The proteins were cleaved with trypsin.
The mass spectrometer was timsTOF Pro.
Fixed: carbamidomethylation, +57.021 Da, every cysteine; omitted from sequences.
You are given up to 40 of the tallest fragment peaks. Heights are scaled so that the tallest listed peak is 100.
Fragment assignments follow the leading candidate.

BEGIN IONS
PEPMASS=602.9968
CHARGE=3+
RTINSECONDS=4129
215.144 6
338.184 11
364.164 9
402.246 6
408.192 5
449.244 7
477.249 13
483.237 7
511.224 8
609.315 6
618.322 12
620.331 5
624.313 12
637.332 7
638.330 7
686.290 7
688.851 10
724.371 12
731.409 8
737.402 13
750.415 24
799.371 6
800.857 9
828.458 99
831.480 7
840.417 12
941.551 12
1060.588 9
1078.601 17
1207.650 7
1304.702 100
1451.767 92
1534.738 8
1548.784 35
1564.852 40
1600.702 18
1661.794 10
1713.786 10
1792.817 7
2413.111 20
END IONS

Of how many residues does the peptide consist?
15 residues in total.

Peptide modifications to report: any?
No modifications to list.

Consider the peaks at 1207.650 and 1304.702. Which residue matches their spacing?
The step is 97.052; proline (P) has residue mass 97.053 and matches it.

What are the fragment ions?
{"int(PEH)": 364.164, "y3": 402.246, "int(PEHI)": 477.249, "y5": 618.322, "y6": 731.409, "y7": 828.458, "y8": 941.551, "y9-H2O": 1060.588, "y9": 1078.601, "y10": 1207.650, "y11": 1304.702, "y12": 1451.767, "y13": 1564.852}

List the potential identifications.
1. EIIFPEHIPLSEVQR, confident, 99%